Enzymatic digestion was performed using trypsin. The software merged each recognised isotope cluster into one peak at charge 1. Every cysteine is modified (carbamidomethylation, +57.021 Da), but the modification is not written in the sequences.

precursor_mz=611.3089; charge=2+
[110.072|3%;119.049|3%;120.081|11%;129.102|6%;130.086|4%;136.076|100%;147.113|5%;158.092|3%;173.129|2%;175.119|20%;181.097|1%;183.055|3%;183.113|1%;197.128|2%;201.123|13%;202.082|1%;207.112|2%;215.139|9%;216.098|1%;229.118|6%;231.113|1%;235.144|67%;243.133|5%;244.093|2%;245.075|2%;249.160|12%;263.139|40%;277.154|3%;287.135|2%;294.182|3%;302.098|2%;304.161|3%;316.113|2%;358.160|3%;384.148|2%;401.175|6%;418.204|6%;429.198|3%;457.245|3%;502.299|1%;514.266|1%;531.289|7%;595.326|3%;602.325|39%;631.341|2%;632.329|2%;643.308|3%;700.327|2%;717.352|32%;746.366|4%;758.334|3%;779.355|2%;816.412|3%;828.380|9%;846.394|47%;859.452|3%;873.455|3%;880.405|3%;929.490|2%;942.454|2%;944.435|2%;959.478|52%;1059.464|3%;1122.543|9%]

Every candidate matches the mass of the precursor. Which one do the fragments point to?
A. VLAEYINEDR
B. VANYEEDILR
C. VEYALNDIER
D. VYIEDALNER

Answer: D, VYIEDALNER. Matched b and y ion counts: 2 for A, 2 for B, 4 for C and 10 for D.

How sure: 99%
Ions assigned:
- imm(Y), 136.076
- y1-NH3, 158.092
- y1, 175.119
- int IE-CO, 215.139
- int NE-CO, 216.098
- a2, 235.144
- int IE, 243.133
- int NE, 244.093
- int ED, 245.075
- int YI-CO, 249.160
- b2, 263.139
- int YI, 277.154
- y2-NH3, 287.135
- y2, 304.161
- int EDA, 316.113
- int IED, 358.160
- y3-NH3, 401.175
- y3, 418.204
- int IEDA, 429.198
- y4-NH3, 514.266
- y4, 531.289
- y5, 602.325
- y6-NH3, 700.327
- y6, 717.352
- y7-H2O, 828.380
- y7, 846.394
- y8-NH3, 942.454
- y8, 959.478
- y9, 1122.543